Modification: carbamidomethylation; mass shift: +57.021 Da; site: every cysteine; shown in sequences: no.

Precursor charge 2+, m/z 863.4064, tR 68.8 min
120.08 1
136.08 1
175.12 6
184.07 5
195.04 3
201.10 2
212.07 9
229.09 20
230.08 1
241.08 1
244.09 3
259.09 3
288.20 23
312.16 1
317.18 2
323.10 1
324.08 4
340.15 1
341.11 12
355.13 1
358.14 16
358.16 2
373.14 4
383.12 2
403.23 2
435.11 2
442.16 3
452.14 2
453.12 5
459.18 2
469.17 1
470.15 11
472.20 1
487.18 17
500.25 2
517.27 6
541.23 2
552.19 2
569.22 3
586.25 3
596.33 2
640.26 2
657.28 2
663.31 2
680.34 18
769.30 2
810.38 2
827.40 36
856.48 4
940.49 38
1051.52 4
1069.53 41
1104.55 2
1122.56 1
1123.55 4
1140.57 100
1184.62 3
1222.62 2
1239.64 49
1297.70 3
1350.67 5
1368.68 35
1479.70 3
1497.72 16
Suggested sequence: NNEEVAELFYNDLR, 99%
PTMs: none
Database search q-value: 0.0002
Termini: one end was not made by the enzyme
Annotation: 175.12 y1, 288.20 y2, 403.23 y3, 517.27 y4, 680.34 y5, 827.40 y6, 940.49 y7, 1069.53 y8, 1140.57 y9, 1239.64 y10, 1368.68 y11, 1497.72 y12, 229.09 b2, 358.14 b3, 487.18 b4, 586.25 b5, 657.28 b6, 500.25 y4-17, 663.31 y5-17, 810.38 y6-17, 1051.52 y8-18, 1122.56 y9-18, 1123.55 y9-17, 1222.62 y10-17, 1350.67 y11-18, 1479.70 y12-18, 212.07 b2-17, 341.11 b3-17, 469.17 b4-18, 470.15 b4-17, 569.22 b5-17, 640.26 b6-17, 769.30 b7-17, 201.10 a2, 459.18 a4, 230.08 ND internal, 241.08 EE-18 internal, 244.09 NE internal, 259.09 EE internal, 340.15 EEV-18 internal, 355.13 NEE-18 internal, 358.16 EEV internal, 373.14 NEE internal, 472.20 NEEV internal, 120.08 immonium F, 136.08 immonium Y

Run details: The protease here was trypsin. Mass spectrometer: Orbitrap Exploris 480.